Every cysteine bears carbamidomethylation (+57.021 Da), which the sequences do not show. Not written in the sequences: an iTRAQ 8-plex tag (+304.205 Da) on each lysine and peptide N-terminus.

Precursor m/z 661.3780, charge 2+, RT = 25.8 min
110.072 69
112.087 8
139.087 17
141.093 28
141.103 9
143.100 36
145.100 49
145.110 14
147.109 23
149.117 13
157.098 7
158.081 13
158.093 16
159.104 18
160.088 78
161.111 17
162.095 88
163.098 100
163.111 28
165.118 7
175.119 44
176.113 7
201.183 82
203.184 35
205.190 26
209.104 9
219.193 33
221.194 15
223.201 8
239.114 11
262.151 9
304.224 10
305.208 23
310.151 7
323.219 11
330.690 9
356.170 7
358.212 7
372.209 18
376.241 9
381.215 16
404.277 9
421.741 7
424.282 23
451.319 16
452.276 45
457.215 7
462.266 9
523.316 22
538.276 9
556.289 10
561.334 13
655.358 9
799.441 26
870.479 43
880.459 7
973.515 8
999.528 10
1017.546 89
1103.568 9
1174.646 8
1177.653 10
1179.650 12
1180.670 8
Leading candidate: FAHTVVTSR
Est. probability: 99%
Elemental formula: C52[13C]7H96N17[15N]O16
Mass error: -3.2 ppm
Share of listed intensity explained: 26%
Bond coverage: 6 of 8
Species: Homo sapiens
Annotation: 110.072 immonium H, 452.276 b(1), 175.119 y(1), 870.479 y(8), 799.441 y(7), 424.282 a(1), 523.316 b(2), 372.209 b(4)-H2O(2+), 381.215 b(4)(2+), 158.093 y(1)-NH3, 561.334 y(5), 262.151 y(2), 462.266 y(4), 112.087 immonium R-NH3, 421.741 b(5)-H2O(2+), 310.151 int AHT

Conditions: The sample was taken from Homo sapiens. Conditions of this sample: material: uterosacral ligament connective tissue. Cleavage enzyme: trypsin. Mass spectrometer: Q Exactive.